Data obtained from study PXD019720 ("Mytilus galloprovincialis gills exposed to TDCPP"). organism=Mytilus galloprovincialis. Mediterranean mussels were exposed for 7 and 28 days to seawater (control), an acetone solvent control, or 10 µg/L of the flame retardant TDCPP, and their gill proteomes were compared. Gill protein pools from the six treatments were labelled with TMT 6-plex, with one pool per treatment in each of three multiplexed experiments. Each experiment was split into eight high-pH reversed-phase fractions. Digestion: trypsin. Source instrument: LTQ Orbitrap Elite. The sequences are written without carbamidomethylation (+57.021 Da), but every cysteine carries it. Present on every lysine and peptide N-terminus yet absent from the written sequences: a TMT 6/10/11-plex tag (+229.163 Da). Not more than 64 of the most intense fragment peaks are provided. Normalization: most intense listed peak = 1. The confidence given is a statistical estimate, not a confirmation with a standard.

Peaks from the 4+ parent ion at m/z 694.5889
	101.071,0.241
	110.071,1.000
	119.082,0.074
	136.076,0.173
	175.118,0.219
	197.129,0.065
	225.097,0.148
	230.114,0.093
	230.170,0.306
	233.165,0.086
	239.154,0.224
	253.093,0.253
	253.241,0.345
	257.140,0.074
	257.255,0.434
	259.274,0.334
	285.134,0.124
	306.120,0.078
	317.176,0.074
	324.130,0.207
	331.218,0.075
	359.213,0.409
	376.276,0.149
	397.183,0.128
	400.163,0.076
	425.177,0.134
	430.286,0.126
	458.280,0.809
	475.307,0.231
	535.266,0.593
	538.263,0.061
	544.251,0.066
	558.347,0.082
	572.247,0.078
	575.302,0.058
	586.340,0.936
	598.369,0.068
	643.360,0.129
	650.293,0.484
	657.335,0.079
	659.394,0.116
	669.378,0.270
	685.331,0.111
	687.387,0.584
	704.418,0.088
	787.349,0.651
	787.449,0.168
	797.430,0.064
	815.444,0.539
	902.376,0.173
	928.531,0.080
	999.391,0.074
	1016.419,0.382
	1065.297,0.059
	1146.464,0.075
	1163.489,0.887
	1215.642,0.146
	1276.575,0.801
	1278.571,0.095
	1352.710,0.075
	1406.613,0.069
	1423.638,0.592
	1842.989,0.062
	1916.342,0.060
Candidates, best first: {"EVQTQLTADHFLFNDHDSCLR": 0.99}
Chemical formula: C117[13C]4H184N33[15N]O39S; Calculated mass: 2774.3285 Da; Mass error: -0.7 ppm; Explained intensity: 78%; Backbone bonds with an ion: 16 of 20; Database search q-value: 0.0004; From protein: Creatine kinase (MGAL_10B074657, A0A8B6CKS3); Measured neutral mass: 2774.326 Da; Order taken from the database: T7-D9, S18-L20
Fragment annotation: y1 = 175.12; y4 = 535.27; y5 = 650.29; y6 = 787.35; y7 = 902.38; y8 = 1016.42; y9 = 1163.49; y10 = 1276.58; y11 = 1423.64; b1 = 359.21; b2 = 458.28; b3 = 586.34; b4 = 687.39; b5 = 815.44; b6 = 928.53; b9 = 1215.64; b10 = 1352.71; y8-NH3 = 999.39; y9-NH3 = 1146.46; y11-NH3 = 1406.61; b4-H2O = 669.38; b5-H2O = 797.43; a1 = 331.22; a2 = 430.29; a3 = 558.35; a4 = 659.39; a5 = 787.45; internal-DH-CO = 225.10; internal-QT = 230.11; internal-DH = 253.09; internal-HF-CO = 257.14; internal-HF = 285.13; internal-ADH = 324.13; internal-DHF = 400.16; internal-TADH = 425.18; imm Q = 101.07; imm H = 110.07; cleaved tag = 230.17